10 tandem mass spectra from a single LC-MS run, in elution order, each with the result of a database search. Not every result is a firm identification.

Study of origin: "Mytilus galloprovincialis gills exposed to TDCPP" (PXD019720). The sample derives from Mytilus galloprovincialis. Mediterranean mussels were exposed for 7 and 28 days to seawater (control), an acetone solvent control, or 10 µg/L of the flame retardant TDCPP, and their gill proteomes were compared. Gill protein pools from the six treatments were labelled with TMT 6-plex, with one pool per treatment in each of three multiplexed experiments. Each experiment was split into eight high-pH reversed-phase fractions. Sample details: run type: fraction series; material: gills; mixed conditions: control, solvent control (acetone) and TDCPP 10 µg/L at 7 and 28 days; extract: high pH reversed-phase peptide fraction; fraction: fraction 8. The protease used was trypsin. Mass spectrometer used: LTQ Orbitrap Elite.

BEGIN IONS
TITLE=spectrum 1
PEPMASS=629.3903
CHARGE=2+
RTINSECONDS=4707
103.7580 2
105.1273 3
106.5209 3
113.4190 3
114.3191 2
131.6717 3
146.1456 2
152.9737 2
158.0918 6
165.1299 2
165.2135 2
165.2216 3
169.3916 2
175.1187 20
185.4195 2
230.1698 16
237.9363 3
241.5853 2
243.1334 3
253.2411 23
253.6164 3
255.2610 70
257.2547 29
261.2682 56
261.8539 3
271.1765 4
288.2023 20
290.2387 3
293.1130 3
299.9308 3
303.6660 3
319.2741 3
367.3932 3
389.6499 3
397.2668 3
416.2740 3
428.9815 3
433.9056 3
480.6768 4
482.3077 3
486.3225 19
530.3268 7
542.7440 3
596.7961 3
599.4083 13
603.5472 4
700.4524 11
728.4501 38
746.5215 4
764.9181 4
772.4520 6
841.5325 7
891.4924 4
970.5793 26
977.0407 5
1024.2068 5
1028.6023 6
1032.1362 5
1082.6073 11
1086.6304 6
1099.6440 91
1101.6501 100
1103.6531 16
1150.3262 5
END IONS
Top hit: K[+229.1629]QLEIEIR (favoured, 75%)
Assignments: 175.12 y(1), 288.20 y(2), 530.33 y(4), 772.45 y(6), 486.32 b(2), 599.41 b(3), 728.45 b(4), 841.53 b(5), 970.58 b(6), 158.09 y(1)-17, 271.18 y(2)-17, 700.45 a(4), 230.17 cleaved tag

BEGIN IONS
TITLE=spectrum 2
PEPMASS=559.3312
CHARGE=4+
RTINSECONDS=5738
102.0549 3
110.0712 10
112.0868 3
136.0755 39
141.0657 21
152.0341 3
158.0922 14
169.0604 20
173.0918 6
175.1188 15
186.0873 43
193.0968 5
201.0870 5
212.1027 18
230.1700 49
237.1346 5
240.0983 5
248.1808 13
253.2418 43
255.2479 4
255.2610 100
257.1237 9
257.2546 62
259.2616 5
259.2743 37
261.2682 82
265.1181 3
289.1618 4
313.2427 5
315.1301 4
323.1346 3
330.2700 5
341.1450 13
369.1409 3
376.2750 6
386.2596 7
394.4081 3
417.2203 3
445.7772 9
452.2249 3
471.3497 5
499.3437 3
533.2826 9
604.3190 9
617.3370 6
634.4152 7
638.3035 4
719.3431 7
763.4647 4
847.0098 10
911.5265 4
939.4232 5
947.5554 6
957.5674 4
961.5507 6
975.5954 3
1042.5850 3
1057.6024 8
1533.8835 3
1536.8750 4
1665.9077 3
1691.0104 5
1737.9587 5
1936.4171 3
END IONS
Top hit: ANAEYLK[+229.1629]QIK[+229.1629]SLQNR (probable, 90%)
Modifications: a TMT 6/10/11-plex tag on K7 and a TMT 6/10/11-plex tag on K10
Chemical formula: C93[13C]8H170N26[15N]2O28
Intensity explained: 27%
Assignments: 175.12 y(1), 289.16 y(2), 417.22 y(3), 617.34 y(5), 186.09 b(2), 257.12 b(3), 957.57 y(6)-17, 169.06 b(2)-17, 240.10 b(3)-17, 369.14 b(4)-17, 158.09 a(2), 102.05 imm. E, 112.09 imm. R-17, 136.08 imm. Y, 230.17 cleaved tag

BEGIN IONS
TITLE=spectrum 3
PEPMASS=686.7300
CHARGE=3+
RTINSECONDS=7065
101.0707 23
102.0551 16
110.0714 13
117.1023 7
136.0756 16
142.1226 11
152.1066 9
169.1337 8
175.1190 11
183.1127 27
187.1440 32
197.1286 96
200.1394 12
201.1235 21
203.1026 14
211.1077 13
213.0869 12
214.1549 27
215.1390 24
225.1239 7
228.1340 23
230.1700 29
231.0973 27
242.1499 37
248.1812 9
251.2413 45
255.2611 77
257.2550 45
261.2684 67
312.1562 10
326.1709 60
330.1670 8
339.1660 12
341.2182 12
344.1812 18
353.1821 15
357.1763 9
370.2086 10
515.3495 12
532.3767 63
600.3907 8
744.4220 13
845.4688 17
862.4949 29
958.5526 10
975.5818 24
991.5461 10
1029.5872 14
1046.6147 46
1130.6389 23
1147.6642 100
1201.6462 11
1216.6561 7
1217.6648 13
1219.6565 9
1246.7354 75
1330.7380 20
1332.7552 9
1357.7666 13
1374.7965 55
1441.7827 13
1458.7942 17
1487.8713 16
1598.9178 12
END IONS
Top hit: LTEVQLQVTALTNDK[+229.1629]R (secure, 99%)
Modifications: a TMT 6/10/11-plex tag on K15
Chemical formula: C86[13C]4H157N24[15N]O29
Intensity explained: 70%
Assignments: 175.12 y(1), 532.38 y(2), 862.49 y(5), 975.58 y(6), 1046.61 y(7), 1147.66 y(8), 1246.74 y(9), 1374.80 y(10), 1487.87 y(11), 215.14 b(2), 344.18 b(3), 515.35 y(2)-17, 744.42 y(4)-17, 845.47 y(5)-17, 958.55 y(6)-17, 1029.59 y(7)-17, 1130.64 y(8)-17, 1357.77 y(10)-17, 1598.92 y(12)-17, 197.13 b(2)-18, 326.17 b(3)-18, 187.14 a(2), 183.11 internal VT-18, 200.14 internal VQ-28, 201.12 internal VT, 203.10 internal TE-28, 213.09 internal TE-18, 214.15 internal QL-28, 228.13 internal VQ, 231.10 internal TE, 242.15 internal QL, 312.16 internal TEV-18, 330.17 internal TEV, 339.17 internal EVQ-18, 341.22 internal VQL, 357.18 internal EVQ, 370.21 internal QLQ, 101.07 imm. Q, 102.06 imm. E, 230.17 cleaved tag

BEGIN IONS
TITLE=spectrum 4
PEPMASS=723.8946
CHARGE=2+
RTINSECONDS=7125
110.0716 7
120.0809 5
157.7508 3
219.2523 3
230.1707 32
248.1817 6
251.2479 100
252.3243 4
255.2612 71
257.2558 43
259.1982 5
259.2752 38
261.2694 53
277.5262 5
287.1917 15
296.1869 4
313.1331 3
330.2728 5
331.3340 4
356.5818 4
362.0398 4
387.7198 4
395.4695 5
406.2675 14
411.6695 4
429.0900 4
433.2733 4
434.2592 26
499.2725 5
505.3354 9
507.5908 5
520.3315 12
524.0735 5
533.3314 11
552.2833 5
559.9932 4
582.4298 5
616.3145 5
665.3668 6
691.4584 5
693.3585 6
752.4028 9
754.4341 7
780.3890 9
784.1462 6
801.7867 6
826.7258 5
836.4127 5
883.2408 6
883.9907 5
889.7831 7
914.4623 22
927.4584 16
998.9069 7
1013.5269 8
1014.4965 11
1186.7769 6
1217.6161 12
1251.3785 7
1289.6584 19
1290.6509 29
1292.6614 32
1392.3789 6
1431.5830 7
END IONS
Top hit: [+229.1629]-GFVC[+57.0215]SFSGK[+229.1629] (favoured, 75%)
Assignments: 520.33 y(3), 754.43 y(5), 914.46 y(6), 1013.53 y(7), 287.19 b(1), 434.26 b(2), 533.33 b(3), 693.36 b(4), 780.39 b(5), 927.46 b(6), 1014.50 b(7), 259.20 a(1), 406.27 a(2), 505.34 a(3), 665.37 a(4), 120.08 imm. F, 230.17 cleaved tag

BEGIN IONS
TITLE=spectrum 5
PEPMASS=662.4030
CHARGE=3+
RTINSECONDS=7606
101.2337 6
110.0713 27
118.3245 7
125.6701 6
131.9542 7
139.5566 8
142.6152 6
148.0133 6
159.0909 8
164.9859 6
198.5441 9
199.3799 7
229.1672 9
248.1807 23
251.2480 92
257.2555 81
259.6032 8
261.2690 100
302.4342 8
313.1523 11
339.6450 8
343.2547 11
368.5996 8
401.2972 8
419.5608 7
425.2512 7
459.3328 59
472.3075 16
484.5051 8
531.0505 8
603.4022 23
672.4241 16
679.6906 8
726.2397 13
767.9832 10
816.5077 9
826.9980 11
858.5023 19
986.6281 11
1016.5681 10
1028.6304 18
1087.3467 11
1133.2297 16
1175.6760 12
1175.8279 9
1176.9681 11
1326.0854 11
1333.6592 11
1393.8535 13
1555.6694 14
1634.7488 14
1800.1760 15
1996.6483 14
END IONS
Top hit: NK[+229.1629]VTWVPNTINLK[+229.1629] (favoured, 80%)
Assignments: 603.40 y(3), 1028.63 y(7), 472.31 b(2), 672.42 b(4), 858.50 b(5), 159.09 imm. W

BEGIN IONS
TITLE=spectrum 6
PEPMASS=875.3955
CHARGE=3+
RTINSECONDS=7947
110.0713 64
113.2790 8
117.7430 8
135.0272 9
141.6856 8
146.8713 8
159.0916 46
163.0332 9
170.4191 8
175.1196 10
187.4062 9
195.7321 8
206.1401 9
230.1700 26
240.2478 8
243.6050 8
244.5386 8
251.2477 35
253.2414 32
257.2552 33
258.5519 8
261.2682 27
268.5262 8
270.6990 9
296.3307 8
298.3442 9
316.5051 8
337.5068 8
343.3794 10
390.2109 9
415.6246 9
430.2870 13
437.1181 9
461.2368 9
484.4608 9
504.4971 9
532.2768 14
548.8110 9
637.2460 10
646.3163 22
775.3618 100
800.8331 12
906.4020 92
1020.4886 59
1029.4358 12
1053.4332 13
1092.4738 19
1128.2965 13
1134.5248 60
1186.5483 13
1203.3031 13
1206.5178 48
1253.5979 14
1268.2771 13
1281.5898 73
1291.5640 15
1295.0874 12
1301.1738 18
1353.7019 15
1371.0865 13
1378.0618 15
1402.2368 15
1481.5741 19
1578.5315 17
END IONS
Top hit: [+229.1629]-AC[+57.0215]ANEMWNHFNSVNNS[-18.0106]FNTR (uncertain, 45%); else [+229.1629]-AC[+57.0215]ANEMWNHFNS[-18.0106]VNNSFNTR (uncertain, 40%)
The fragments leave the site open.
Organism: Mytilus galloprovincialis
Assignments for the leading candidate: 175.12 y(1), 390.21 y(3), 1020.49 y(9), 1134.52 y(10), 1281.59 y(11), 461.24 b(2), 532.28 b(3), 646.32 b(4), 775.36 b(5), 906.40 b(6), 1092.47 b(7), 1206.52 b(8), 110.07 imm. H, 159.09 imm. W, 230.17 cleaved tag

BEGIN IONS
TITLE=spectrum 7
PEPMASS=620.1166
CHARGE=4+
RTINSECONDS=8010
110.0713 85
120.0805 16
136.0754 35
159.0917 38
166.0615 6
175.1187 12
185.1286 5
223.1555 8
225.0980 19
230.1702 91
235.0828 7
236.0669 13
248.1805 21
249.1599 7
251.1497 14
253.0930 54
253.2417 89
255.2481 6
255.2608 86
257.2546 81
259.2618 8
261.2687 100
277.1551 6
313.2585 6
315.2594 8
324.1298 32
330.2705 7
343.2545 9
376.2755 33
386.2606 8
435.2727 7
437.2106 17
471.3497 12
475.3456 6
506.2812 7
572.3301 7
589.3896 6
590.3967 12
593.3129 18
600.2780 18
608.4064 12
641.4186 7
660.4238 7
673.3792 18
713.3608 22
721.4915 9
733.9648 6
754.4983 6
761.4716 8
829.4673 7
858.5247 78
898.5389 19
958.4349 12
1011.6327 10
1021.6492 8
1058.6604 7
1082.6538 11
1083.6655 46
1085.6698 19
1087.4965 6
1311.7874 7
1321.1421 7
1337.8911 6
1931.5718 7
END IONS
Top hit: DHALYLWIHLK[+229.1629]PTANVK[+229.1629] (secure, 99%)
Modifications: a TMT 6/10/11-plex tag on K11 and a TMT 6/10/11-plex tag on K17
Chemical formula: C112[13C]8H187N27[15N]2O27
Intensity explained: 42%
Organism: Mytilus galloprovincialis
Assignments: 376.28 y(1), 475.35 y(2), 589.39 y(3), 660.42 y(4), 761.47 y(5), 858.52 y(6), 253.09 b(2), 324.13 b(3), 437.21 b(4), 600.28 b(5), 713.36 b(6), 235.08 b(2)-18, 225.10 a(2), 608.41 internal HLK[+229.1629], 721.49 internal IHLK[+229.1629], 110.07 imm. H, 136.08 imm. Y, 159.09 imm. W, 230.17 cleaved tag

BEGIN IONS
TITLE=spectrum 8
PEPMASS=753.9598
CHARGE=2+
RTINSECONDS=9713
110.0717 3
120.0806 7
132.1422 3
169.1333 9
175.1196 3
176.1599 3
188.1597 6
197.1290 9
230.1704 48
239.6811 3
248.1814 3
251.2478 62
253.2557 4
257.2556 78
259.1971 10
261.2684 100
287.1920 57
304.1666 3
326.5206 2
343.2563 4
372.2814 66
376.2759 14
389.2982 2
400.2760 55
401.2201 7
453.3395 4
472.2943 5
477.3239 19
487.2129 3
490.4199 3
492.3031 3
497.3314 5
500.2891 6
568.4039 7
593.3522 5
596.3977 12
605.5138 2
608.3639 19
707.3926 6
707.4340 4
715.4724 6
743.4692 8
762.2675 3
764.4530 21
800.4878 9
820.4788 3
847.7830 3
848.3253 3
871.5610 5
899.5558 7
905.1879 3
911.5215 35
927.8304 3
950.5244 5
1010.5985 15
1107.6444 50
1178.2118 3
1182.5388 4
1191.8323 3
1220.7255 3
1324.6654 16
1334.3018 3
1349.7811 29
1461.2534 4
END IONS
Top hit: [+229.1629]-GIPVFGVMTK[+229.1629] (favoured, 75%)
Assignments: 376.28 y(1), 477.32 y(2), 608.36 y(3), 707.43 y(4), 764.45 y(5), 911.52 y(6), 1010.60 y(7), 1107.64 y(8), 1220.73 y(9), 287.19 b(1), 400.28 b(2), 497.33 b(3), 596.40 b(4), 743.47 b(5), 800.49 b(6), 899.56 b(7), 259.20 a(1), 372.28 a(2), 568.40 a(4), 715.47 a(5), 871.56 a(7), 169.13 internal PV-28, 197.13 internal PV, 304.17 internal VFG, 401.22 internal PVFG, 500.29 internal PVFGV, 120.08 imm. F, 230.17 cleaved tag

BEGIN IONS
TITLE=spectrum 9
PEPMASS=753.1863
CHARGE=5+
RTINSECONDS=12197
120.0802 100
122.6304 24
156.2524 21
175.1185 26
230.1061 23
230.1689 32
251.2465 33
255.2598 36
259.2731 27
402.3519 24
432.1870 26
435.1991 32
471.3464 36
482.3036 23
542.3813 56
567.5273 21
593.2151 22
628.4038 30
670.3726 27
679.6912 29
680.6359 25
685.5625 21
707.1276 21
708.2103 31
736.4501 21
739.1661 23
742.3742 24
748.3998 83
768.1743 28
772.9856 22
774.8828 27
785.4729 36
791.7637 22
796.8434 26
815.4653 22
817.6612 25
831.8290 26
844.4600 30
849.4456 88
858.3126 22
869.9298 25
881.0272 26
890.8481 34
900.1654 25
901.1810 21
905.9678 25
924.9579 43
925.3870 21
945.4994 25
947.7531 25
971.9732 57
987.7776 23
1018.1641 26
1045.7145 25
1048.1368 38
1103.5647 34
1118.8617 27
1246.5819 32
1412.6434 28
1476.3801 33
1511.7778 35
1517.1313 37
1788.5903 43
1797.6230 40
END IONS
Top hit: K[+229.1629]LADQC[+57.0215]TGLQGFLIFHSFGGGTGSGFTSLLMER (probable, 85%)
Modifications: a TMT 6/10/11-plex tag on K1 and carbamidomethylation on C6
Chemical formula: C165[13C]4H262N43[15N]O49S2
Intensity explained: 28%
Assignments: 175.12 y(1), 435.20 y(3), 748.40 y(6), 849.45 y(7), 471.35 b(2), 542.38 b(3), 785.47 b(5), 945.50 b(6), 1103.56 b(8), 432.19 internal C[+57.0215]TGL, 120.08 imm. F, 230.17 cleaved tag

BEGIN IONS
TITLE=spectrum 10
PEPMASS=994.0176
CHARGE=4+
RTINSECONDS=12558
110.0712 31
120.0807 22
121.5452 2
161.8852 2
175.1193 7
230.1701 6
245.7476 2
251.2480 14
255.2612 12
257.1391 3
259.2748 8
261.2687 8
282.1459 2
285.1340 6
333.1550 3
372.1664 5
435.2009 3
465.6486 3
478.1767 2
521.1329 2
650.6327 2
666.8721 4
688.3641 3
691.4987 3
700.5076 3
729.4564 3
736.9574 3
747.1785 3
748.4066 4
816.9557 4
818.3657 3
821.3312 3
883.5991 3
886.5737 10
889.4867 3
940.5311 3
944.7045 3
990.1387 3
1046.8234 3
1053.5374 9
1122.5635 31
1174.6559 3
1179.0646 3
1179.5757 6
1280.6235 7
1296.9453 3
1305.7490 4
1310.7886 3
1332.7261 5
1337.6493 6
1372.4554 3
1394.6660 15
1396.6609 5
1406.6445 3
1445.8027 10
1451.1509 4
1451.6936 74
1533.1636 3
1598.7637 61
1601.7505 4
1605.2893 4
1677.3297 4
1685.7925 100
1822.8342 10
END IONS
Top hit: [+229.1629]-K[+229.1629]LADQC[+57.0215]TGLQGFLIFHSFGGGTGS[-18.0106]GFTSLLMER (probable, 85%)
Modifications: a TMT 6/10/11-plex tag on the N-terminus, a TMT 6/10/11-plex tag on K1, carbamidomethylation on C6 and dehydration on S24
Chemical formula: C173[13C]8H280N44[15N]2O50S2
Intensity explained: 76%
Assignments: 175.12 y(1), 435.20 y(3), 748.41 y(6), 1053.54 y(9), 1122.56 y(10), 1179.58 y(11), 1280.62 y(12), 1337.65 y(13), 1394.67 y(14), 1451.69 y(15), 1598.76 y(16), 1685.79 y(17), 1822.83 y(18), 1601.75 y(30)^2+, 700.51 b(2), 886.57 b(4), 1174.66 b(6), 1332.73 b(8), 666.87 b(8)^2+, 1445.80 b(9), 889.49 b(12)^2+, 257.14 internal FH-28, 285.13 internal FH, 333.16 internal QGF, 372.17 internal FHS, 110.07 imm. H, 120.08 imm. F, 230.17 cleaved tag